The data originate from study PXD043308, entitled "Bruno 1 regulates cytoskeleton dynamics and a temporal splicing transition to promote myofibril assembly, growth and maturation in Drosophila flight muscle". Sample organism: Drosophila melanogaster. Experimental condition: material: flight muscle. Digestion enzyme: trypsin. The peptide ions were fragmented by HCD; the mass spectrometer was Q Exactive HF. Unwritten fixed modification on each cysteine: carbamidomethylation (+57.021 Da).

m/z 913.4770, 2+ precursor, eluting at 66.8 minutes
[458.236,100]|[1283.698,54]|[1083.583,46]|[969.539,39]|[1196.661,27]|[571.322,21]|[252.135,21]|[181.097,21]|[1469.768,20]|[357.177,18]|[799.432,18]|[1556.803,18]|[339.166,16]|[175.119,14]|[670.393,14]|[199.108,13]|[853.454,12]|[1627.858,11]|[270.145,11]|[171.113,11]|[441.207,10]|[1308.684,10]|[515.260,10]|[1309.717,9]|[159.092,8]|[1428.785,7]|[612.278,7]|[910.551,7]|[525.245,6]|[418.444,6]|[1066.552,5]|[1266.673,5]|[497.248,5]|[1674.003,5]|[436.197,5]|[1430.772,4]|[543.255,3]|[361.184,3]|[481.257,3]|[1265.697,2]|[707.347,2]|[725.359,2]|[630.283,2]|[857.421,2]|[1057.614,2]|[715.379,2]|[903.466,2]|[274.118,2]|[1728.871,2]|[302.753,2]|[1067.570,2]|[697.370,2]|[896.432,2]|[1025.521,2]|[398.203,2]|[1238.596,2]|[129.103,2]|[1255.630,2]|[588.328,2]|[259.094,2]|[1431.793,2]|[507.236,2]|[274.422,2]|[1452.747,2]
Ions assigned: y1 = 175.12, y3 = 361.18, y4 = 458.24, y5 = 571.32, y6 = 670.39, y7 = 799.43, y9 = 969.54, y10 = 1083.58, y11 = 1196.66, y12 = 1283.70, y13 = 1469.77, y14 = 1556.80, y15 = 1627.86, y16 = 1728.87, b2 = 199.11, b3 = 270.15, b4 = 357.18, b5 = 543.26, b6 = 630.28, b8 = 857.42, b12 = 1255.63, y4-NH3 = 441.21, y10-NH3 = 1066.55, y12-H2O = 1265.70, y12-NH3 = 1266.67, y13-NH3 = 1452.75, b2-H2O = 181.10, b3-H2O = 252.14, b4-H2O = 339.17, b5-H2O = 525.25, b6-H2O = 612.28, b7-H2O = 725.36, b9-H2O = 896.43, b12-NH3 = 1238.60, a2 = 171.11, a5 = 515.26, internal-SW = 274.12, immonium W = 159.09
Shortlist:
1. PTASWSLNGLEVIPGER - 0.99
Mods: none; Chemical formula: C81H128N22O26; Precursor error: +1.3 ppm; Bonds covered: 14 of 16; Protein: Bent, isoform F (bt, D1YSG0); Position in protein: 6886-6902; Organism: Drosophila melanogaster; Measured neutral mass: 1824.939 Da